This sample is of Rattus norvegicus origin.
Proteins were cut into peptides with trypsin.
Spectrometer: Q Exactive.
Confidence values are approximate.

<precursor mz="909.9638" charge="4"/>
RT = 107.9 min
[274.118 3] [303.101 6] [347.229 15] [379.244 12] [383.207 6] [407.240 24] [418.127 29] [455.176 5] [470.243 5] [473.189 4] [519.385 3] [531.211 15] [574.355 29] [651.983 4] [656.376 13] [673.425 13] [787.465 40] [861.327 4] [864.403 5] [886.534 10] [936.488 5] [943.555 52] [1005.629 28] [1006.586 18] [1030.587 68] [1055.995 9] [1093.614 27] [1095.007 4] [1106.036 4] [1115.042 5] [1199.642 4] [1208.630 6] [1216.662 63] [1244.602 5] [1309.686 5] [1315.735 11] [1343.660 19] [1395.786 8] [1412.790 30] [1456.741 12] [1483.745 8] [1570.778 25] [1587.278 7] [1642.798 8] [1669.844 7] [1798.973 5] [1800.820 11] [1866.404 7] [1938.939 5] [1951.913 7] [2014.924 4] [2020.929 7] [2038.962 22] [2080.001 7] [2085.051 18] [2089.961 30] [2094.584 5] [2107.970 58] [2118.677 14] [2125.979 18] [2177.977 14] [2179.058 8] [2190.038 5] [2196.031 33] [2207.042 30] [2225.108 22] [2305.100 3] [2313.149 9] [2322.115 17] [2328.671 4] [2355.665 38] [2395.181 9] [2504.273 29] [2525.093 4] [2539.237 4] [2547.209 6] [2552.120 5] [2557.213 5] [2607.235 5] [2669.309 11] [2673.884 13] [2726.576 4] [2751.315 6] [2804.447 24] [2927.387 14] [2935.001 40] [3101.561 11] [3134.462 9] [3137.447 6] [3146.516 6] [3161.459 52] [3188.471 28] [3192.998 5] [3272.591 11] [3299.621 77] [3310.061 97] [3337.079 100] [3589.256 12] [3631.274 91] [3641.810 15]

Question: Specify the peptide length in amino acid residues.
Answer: 35 amino acid residues.

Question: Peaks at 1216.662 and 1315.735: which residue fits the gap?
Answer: For a gap of 99.073, the match is valine (V), with residue mass 99.068.

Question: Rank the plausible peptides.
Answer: LGVHPLSC(+57.02)HGWVLGEHGDSSVPVWSGVNVAGVSLK [99%]

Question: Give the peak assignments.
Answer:
347.229  y3
379.244  a4
383.207  int PVW
407.240  b4
574.355  y6
673.425  y7
787.465  y8
886.534  y9
943.555  y10
1030.587  y11
1199.642  y12-NH3
1216.662  y12
1244.602  b11
1309.686  y26-H2O^2
1315.735  y13
1343.660  b12
1395.786  y14-NH3
1412.790  y14
1456.741  b13
1587.278  b31-H2O^2
1642.798  b15
1951.913  b18
2020.929  b19-H2O
2038.962  b19
2107.970  b20-H2O
2125.979  b20
2207.042  b21-H2O
2322.115  b22
2607.235  b24
2751.315  b26
3272.591  b32-H2O

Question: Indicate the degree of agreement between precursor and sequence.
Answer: The m/z calculates to 909.9650, so the error is -1.3 ppm.